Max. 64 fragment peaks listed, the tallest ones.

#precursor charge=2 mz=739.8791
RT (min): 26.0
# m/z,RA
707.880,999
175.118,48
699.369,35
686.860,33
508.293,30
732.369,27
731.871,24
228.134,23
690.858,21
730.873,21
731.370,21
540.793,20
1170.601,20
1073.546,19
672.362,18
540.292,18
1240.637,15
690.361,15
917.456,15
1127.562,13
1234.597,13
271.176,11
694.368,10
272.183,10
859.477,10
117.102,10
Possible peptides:
- VQGDRFQNM[Oxidation]VIR	good
Mods: oxidation on M9; Chemical formula: C62H103N21O19S; Theoretical neutral mass: 1477.7460 Da; Intensity explained: 86%; Order taken from the database: V1-Q2, G3-D4, R5-I11
Assigned peaks: 175.118 = y1; 540.292 = y8 2+; 228.134 = b2; 271.176 = y2-NH3; 859.477 = y7-CH4SO; 508.293 = y8-CH4SO 2+; 1234.597 = y10-NH3; 1127.562 = b10-CH4SO; 1240.637 = b11-CH4SO; 707.880 = precursor-CH4SO 2+; 730.873 = precursor-H2O 2+; 731.370 = precursor-NH3 2+; 540.793 = y8 2+ isotope; 731.871 = precursor-NH3 2+ isotope; 732.369 = precursor-NH3 2+ 2nd isotope

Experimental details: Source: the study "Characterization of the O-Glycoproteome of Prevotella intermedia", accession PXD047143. Sample species: Prevotella intermedia ATCC 25611 = DSM 20706. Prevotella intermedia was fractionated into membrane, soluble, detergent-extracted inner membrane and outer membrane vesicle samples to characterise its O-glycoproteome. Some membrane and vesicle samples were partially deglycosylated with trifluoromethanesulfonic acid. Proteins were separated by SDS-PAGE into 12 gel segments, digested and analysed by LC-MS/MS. Experimental condition: strain: ATCC 25611. The digestion used trypsin. Run on Orbitrap Fusion Lumos.